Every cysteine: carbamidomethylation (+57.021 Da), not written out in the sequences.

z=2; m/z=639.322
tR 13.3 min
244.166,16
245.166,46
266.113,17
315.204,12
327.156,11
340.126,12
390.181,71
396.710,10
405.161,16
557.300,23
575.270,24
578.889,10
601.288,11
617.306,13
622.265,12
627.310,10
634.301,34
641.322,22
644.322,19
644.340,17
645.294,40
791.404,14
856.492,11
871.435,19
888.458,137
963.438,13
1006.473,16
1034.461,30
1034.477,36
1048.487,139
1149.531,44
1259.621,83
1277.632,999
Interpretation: KTCPFSGANAPK, very strong, 99%
PTMs: only the fixed ones
Molecular formula: C55H88N16O17S
Theoretical neutral mass: 1276.6234 Da
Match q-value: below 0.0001
Species: Brucella abortus
Stretches of unproven order: G7-N9, P11-K12
Fragment matches: precursor 1277.63 | y10 1048.49 | y9 888.46 | b3 390.18 | y11 1149.53 | b10 1034.48 | b5 634.30 | y11++ 575.27 | y6 557.30 | y9-NH3 871.44 | y7 644.34 | y2 244.17 | int. CPF 405.16 | a10 1006.47 | y8 791.40 | b9 963.44 | y3 315.20 | y7-NH3 627.31

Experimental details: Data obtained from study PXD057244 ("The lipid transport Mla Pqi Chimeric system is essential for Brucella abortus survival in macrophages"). The sample derives from Brucella abortus. Conditions of this sample: material: cell lysate; extract: Strep-tag affinity pull-down of MpcA (MagStrep XT beads). The protease here was trypsin. Instrument = timsTOF Pro.